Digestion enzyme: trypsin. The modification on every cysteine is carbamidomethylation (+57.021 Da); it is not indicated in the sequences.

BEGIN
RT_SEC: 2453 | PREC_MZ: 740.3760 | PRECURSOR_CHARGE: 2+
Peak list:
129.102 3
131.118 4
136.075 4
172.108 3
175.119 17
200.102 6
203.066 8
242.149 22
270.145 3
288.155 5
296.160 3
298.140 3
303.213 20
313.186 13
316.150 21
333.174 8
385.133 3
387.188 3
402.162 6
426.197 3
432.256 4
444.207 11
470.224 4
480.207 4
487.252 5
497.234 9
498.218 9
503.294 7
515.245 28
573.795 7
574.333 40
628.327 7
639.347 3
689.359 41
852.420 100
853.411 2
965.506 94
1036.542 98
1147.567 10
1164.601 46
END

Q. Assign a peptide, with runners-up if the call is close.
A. SDIQALYDAAEKR
Confidence: almost certain
Other candidates: none close

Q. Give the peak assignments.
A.
- 175.119: y1+
- 303.213: y2+
- 432.256: y3+
- 503.294: y4+
- 574.333: y5+
- 689.359: y6+
- 852.420: y7+
- 965.506: y8+
- 1036.542: y9+
- 1164.601: y10+
- 639.347: y11++
- 203.066: b2+
- 316.150: b3+
- 444.207: b4+
- 515.245: b5+
- 628.327: b6+
- 1147.567: y10-NH3+
- 573.795: y10-H2O++
- 298.140: b3-H2O+
- 426.197: b4-H2O+
- 497.234: b5-H2O+
- 498.218: b5-NH3+
- 288.155: a3+
- 487.252: a5+
- 172.108: internal QA-CO
- 200.102: internal QA
- 242.149: internal IQ
- 313.186: internal IQA
- 136.075: imm. Y

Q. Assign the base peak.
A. Identity of m/z 852.420: y7+ - the last 7 residues (YDAAEKR), charge 1+.

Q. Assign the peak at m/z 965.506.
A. Peak m/z 965.506 -> y8+: the last 8 residues (LYDAAEKR), charge 1+.

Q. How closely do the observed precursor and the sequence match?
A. The theoretical m/z is 740.3755, which gives an error of +0.6 ppm.

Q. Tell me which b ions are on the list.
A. b2, b3, b4, b5 and b6.